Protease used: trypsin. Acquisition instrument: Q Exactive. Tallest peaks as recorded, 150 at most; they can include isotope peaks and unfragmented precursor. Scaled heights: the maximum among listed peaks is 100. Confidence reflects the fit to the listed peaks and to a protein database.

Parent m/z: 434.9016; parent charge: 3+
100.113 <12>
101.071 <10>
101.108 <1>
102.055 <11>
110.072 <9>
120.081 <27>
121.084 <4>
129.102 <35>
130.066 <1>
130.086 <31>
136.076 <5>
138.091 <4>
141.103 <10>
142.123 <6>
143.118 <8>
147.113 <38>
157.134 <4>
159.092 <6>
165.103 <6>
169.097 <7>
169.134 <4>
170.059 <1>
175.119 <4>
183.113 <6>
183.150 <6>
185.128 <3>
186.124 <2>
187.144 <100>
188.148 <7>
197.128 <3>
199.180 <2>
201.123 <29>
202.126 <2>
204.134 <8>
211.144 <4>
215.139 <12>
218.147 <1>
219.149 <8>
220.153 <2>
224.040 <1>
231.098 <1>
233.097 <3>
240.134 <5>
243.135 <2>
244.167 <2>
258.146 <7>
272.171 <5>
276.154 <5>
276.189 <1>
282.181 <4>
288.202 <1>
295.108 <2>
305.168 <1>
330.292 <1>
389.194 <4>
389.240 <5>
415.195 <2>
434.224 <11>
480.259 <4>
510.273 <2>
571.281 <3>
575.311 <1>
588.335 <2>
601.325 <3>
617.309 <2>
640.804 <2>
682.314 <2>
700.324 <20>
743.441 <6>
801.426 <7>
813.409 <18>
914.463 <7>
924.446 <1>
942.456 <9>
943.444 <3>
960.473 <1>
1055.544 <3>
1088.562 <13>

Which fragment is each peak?
y1 = 147.11, y2 = 276.15, y3 = 389.24, y5 = 575.31, y8++ = 480.26, y9 = 1088.56, y10++ = 601.33, b2 = 215.14, b8 = 914.46, y1-H2O = 129.10, y1-NH3 = 130.09, y2-H2O = 258.15, y2-NH3++ = 130.07, b2-H2O = 197.13, a2 = 187.14, EER internal = 415.20, imm. K = 101.11, imm. E = 102.06, a2 isotope = 188.15

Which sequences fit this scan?
TLEERVADLEK
Probability: 0.99

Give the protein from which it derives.
SPbeta prophage-derived stress response protein SCP1 (yorD, P68575), residues 81 to 91.

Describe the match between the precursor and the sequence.
theoretical_mz=434.9015; error=+0.2 ppm.

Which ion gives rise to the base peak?
m/z 187.144 is a2: the first 2 residues (TL), charge 1+, minus CO.